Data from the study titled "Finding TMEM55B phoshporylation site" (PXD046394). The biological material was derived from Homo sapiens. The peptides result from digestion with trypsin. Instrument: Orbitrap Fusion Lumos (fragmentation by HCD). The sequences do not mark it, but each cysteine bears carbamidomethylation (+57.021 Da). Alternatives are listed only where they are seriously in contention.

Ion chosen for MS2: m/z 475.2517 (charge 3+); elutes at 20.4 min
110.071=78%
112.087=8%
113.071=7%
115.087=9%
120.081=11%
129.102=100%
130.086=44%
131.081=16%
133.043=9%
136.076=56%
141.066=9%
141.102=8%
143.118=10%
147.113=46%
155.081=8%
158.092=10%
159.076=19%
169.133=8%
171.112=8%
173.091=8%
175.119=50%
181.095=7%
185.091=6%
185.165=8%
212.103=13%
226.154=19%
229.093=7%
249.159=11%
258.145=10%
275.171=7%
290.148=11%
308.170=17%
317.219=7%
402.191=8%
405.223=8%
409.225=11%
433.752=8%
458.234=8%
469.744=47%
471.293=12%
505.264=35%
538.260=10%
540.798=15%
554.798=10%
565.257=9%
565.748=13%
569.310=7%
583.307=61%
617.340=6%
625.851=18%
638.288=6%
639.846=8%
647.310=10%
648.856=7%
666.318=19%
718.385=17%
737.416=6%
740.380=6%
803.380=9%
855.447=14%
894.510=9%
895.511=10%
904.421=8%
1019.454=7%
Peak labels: 175.119 -> y1 +R, 617.340 -> y5, 718.385 -> y6 +T, 855.447 -> y7 +H, 569.310 -> b5, 158.092 -> y1-NH3, 647.310 -> y11-NH3²⁺, 110.071 -> immonium H, 112.087 -> immonium R-NH3
Plausible peptides:
1) INNNLHTQSLNR: 60%